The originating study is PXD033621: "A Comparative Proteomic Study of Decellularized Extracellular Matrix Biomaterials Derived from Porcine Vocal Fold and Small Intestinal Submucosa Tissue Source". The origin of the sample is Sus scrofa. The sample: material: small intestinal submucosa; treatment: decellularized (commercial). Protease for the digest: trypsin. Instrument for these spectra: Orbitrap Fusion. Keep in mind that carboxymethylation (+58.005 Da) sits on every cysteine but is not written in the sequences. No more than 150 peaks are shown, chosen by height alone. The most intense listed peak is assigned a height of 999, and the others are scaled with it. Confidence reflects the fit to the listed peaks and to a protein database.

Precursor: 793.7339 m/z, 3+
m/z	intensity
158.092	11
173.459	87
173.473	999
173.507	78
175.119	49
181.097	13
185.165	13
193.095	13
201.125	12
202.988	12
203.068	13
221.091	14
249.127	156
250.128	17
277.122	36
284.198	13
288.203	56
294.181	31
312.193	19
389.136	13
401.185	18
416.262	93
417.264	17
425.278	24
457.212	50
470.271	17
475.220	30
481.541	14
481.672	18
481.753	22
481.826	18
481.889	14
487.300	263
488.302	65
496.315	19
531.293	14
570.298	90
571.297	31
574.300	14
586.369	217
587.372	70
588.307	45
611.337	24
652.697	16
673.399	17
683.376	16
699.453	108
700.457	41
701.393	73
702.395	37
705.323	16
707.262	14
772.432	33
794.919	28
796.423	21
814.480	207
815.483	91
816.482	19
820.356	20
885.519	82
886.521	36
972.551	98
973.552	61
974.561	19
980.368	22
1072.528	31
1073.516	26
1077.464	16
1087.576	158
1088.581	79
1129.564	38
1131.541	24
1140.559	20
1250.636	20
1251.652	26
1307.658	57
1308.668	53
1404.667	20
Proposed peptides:
  M(+31.99)LPTIIADNAGYDSADLVAQLR - 85%
Modifications: dioxidation on M1; Chemical formula: C102H167N27O36S; Monoisotopic mass: 2378.1788 Da; Error: +0.5 ppm; Explained intensity: 64%; Backbone bonds with an ion: 17 of 21; Precursor neutral mass: 2378.180 Da
Ions assigned: {"158.09": "y1-NH3", "175.12": "y1", "193.10": "internal GY-CO", "203.07": "internal DS", "221.09": "internal GY", "249.13": "a2", "250.13": "a2 isotope", "277.12": "b2", "284.20": "internal LVA", "288.20": "y2", "294.18": "internal LPT-H2O", "312.19": "internal LPT", "416.26": "y3", "417.26": "y3 isotope", "425.28": "internal LPTI", "457.21": "b4-H2O", "470.27": "y4-NH3", "475.22": "b4", "487.30": "y4", "488.30": "y4 isotope", "496.32": "internal PTIIA", "570.30": "b5-H2O", "571.30": "b5-H2O isotope", "586.37": "y5", "587.37": "y5 isotope", "588.31": "b5", "611.34": "internal PTIIAD", "673.40": "a6", "683.38": "b6-H2O", "699.45": "y6", "700.46": "y6 isotope", "701.39": "b6", "702.40": "b6 isotope", "772.43": "b7", "814.48": "y7", "815.48": "y7 isotope", "816.48": "y7 2nd isotope", "885.52": "y8", "886.52": "y8 isotope", "972.55": "y9", "973.55": "y9 isotope", "974.56": "y9 2nd isotope", "1072.53": "b10", "1087.58": "y10", "1088.58": "y10 isotope", "1129.56": "b11", "1250.64": "y11", "1307.66": "y12", "1308.67": "y12 isotope"}